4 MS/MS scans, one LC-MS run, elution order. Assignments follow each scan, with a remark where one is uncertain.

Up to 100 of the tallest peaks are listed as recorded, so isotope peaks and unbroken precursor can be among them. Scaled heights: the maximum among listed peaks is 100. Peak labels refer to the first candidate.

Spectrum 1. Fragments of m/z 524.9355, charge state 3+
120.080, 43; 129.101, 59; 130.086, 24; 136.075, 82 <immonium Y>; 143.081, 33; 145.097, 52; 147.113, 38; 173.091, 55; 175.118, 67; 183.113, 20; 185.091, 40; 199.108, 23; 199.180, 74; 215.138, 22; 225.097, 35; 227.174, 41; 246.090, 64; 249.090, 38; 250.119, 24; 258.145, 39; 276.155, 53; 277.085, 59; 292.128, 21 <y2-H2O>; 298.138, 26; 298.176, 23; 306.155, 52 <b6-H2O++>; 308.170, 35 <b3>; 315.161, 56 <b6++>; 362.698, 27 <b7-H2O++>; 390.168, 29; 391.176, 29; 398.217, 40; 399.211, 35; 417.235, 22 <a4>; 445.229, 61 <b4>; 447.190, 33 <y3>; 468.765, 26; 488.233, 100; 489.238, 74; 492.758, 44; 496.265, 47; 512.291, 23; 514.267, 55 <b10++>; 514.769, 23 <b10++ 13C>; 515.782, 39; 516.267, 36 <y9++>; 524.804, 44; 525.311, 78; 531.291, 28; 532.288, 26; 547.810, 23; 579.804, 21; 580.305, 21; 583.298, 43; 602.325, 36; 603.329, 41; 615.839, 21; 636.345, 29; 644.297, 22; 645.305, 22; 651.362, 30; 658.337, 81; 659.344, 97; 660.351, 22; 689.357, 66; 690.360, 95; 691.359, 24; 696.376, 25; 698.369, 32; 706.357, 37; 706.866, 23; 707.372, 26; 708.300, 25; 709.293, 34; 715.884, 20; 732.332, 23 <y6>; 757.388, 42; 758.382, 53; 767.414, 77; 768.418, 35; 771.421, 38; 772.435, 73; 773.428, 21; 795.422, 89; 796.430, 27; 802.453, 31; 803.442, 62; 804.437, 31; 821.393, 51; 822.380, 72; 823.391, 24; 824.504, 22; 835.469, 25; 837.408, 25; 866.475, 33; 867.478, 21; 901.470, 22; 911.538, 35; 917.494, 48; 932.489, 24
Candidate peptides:
1) HGIHPSLVADVHQY (80%)
2) another sequence or form (20%)

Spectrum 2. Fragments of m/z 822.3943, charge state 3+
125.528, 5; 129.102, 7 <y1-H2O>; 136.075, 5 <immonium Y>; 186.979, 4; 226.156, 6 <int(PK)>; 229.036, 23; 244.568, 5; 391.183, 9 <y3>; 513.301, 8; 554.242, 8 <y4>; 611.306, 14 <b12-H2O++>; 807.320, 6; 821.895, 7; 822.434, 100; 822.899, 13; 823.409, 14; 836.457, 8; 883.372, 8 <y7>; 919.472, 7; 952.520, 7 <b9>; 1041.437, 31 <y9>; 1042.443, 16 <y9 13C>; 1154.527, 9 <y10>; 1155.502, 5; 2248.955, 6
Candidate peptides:
1) SSQPKPVIDADTALGTDDVYDEK isolated at M+1 (90%)
Bonds covered: 6 of 22
Stretches of unproven order: S1-D9, A10-A13, G15-T16, D17-V19, D21-K23

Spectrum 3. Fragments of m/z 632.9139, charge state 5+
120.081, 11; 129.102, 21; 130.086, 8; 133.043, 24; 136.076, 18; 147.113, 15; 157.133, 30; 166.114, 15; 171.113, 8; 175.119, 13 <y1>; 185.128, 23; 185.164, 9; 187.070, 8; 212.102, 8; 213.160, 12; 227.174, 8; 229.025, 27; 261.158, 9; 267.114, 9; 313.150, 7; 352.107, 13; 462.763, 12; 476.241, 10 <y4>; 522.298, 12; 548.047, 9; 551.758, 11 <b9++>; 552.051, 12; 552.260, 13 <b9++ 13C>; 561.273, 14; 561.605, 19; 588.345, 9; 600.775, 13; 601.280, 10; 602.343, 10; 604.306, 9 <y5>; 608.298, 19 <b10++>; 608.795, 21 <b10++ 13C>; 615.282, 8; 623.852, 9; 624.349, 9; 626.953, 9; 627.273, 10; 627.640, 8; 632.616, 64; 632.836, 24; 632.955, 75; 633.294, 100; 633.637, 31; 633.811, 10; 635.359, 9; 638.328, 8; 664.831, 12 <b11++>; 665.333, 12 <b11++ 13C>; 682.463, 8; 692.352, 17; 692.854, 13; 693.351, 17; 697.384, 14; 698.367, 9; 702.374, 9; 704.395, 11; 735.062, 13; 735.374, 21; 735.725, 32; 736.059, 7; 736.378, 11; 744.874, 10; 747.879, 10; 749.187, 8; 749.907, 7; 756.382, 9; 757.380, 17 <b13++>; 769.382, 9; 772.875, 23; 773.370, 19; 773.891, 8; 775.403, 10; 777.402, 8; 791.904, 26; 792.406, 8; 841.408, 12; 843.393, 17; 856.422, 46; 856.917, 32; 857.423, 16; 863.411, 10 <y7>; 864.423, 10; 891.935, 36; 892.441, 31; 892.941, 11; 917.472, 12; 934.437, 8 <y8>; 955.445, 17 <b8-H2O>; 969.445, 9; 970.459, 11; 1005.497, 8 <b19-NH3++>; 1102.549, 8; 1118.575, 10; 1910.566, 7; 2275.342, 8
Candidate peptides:
1) RHHQEEVGELLGQIQGSGAAQAQMQAETR isolated at M+1 (90%)
Bonds covered: 9 of 28
Stretches of unproven order: R1-E9, G12-Q13, I14-Q21, Q23-M24, A26-T28

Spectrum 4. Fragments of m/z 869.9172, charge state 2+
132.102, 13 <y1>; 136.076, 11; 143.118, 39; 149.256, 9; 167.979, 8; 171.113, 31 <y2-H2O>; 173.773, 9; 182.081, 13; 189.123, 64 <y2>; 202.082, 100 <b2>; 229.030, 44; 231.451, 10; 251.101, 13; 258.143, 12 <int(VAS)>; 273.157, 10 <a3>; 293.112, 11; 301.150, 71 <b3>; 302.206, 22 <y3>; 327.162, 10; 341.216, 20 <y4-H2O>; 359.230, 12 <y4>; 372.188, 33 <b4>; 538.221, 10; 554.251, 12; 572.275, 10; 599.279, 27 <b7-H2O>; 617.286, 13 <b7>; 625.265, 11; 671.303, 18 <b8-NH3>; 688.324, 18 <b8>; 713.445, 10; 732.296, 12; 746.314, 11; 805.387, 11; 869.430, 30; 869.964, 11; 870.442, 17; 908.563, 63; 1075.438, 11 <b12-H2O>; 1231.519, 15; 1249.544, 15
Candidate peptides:
1) SNVASSAAC[Carbamidomethyl]SSASSLGLGL (99%)
Bonds covered: 9 of 18
Termini: one end was not made by the enzyme
Stretches of unproven order: S1-N2, S5-A7, C9-L15

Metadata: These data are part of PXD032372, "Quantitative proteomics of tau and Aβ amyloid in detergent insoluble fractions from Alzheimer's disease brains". The origin of the sample is Homo sapiens. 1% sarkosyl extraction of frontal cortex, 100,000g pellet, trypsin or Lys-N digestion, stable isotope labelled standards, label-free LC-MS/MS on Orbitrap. Recorded for this sample: material: frontal cortex; clinical group: Alzheimer's disease. Enzyme: trypsin. Spectra were acquired by HCD fragmentation; the instrument was Orbitrap Eclipse.